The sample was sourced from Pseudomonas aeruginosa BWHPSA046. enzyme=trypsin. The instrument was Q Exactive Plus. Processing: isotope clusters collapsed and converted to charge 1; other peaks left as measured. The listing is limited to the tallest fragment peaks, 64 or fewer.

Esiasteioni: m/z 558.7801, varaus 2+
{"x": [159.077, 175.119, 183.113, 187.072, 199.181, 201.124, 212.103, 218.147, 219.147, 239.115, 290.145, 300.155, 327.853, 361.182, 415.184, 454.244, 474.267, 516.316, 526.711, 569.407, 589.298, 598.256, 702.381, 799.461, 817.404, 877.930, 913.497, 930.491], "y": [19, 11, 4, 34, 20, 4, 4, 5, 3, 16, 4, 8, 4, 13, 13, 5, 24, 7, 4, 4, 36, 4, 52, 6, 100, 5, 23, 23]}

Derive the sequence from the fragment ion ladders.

Precursor m/z 558.7801, charge 2+, neutral mass 1115.546 Da.

y-ion series, C-terminus onward, starting at 19.018 (water plus a proton):
y1 175.119: +156.101 = R
y2 290.145: +115.026 = D
y3 361.182: +71.037 = A
y4 474.267: +113.085 = L/I
y5 589.298: +115.031 = D
y6 702.381: +113.083 = L/I
y7 817.404: +115.023 = D
y8 930.491: +113.087 = L/I
From the last y ion to the intact peptide (MH+): 186.06 = a gap, perhaps W, or A + D, or E + G

Reading from the N-terminal end, the b series starts at a proton (1.007):
b 187.072: +186.065 = a gap, perhaps W, or A + D, or E + G
b 300.155: +113.083 = L/I
b 415.184: +115.029 = D

What the steps support is [186.065 Da]LDLDLADR; they leave the rest open. L stands for leucine or isoleucine, which have the same mass.

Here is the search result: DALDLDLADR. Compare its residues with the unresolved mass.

186.065 Da is DA, whose residues add up to 186.064.
The whole peptide comes to 1115.546 Da, against 1115.546 measured.

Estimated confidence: confident
Assignments: {"y1": 175.12, "y2": 290.15, "y3": 361.18, "y4": 474.27, "y5": 589.30, "y6": 702.38, "y7": 817.40, "y8": 930.49, "b2": 187.07, "b3": 300.16, "b4": 415.18, "a2": 159.08}